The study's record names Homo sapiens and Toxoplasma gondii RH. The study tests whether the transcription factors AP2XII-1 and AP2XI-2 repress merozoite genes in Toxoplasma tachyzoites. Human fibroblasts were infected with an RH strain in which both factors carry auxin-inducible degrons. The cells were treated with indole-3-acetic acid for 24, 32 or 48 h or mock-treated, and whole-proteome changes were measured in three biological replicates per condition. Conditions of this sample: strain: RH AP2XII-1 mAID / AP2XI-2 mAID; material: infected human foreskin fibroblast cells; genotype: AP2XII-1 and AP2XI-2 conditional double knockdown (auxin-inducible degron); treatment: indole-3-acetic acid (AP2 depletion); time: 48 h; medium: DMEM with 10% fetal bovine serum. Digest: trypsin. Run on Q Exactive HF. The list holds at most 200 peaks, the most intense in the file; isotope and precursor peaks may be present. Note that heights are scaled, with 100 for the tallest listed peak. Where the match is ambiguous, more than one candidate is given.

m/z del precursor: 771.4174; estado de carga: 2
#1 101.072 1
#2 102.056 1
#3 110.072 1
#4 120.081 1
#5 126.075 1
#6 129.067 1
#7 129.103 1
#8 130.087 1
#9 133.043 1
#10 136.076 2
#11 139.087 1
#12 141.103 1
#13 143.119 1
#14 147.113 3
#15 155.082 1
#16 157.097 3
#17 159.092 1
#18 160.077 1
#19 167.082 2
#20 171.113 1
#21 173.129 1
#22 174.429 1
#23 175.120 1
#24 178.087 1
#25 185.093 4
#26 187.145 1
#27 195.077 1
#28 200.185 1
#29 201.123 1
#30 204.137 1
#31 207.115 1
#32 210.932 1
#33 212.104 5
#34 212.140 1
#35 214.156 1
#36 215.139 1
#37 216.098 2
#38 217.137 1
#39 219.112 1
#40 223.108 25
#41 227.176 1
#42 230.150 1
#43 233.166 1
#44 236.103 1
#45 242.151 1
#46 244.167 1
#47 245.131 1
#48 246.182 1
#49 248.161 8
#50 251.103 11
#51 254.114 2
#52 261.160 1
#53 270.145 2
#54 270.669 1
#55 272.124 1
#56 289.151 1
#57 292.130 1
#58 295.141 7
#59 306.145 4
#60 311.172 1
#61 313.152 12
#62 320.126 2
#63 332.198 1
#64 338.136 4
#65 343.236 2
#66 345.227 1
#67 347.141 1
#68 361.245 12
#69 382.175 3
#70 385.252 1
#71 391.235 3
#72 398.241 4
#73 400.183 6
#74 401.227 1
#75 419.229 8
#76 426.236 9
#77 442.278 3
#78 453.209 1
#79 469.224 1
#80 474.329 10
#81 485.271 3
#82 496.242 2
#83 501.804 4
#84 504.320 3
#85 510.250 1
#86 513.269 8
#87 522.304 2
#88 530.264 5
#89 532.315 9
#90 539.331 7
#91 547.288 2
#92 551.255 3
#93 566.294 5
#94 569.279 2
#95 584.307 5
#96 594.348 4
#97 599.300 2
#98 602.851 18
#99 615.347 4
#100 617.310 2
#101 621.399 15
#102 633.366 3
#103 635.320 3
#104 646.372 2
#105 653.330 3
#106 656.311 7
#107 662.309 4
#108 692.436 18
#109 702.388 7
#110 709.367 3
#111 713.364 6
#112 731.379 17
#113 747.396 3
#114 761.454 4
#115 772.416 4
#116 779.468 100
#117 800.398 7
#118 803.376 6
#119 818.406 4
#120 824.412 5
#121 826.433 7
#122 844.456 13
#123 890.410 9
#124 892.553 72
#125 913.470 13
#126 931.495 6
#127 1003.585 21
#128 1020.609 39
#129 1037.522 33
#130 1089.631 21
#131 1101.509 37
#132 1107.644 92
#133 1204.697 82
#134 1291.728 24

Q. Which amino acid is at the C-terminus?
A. Lysine (K)

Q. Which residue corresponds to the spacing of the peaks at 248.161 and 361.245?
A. Gap: 113.084 | Match: leucine or isoleucine (L/I) | Residue mass: 113.084

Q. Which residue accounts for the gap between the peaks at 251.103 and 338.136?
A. That is a gap of 87.033, so it matches serine (S) (residue mass 87.032).

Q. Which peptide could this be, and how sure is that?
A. SYSPSQISAFILTK
Confidence: 99%

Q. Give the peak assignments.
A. 147.113: y1 | 248.161: y2 | 361.245: y3 | 474.329: y4 | 621.399: y5 | 692.436: y6 | 779.468: y7 | 892.553: y8 | 1020.609: y9 | 1107.644: y10 | 1204.697: y11 | 602.851: y11++ | 1291.728: y12 | 646.372: y12++ | 251.103: b2 | 338.136: b3 | 129.103: y1-H2O | 130.087: y1-NH3 | 230.150: y2-H2O | 343.236: y3-H2O | 761.454: y7-H2O | 1003.585: y9-NH3 | 501.804: y9-H2O++ | 1089.631: y10-H2O | 320.126: b3-H2O | 223.108: a2 | 157.097: SP-CO internal | 167.082: SP-H2O internal | 173.129: IS-CO internal | 185.093: SP internal | 187.145: LT-CO internal | 201.123: IS internal | 214.156: QI-CO internal | 215.139: LT internal | 216.098: SQ internal | 219.112: AF internal | 227.176: IL internal | 233.166: FI-CO internal | 242.151: QI internal | 254.114: SPS-H2O internal | 261.160: FI internal | 272.124: SPS internal | 295.141: PSQ-H2O internal | 306.145: SAF internal | 313.152: PSQ internal | 332.198: AFI internal | 400.183: SPSQ internal | 419.229: ISAF internal | 426.236: PSQI internal | 513.269: PSQIS internal | 584.307: PSQISA internal | 101.072: immonium Q | 120.081: immonium F | 136.076: immonium Y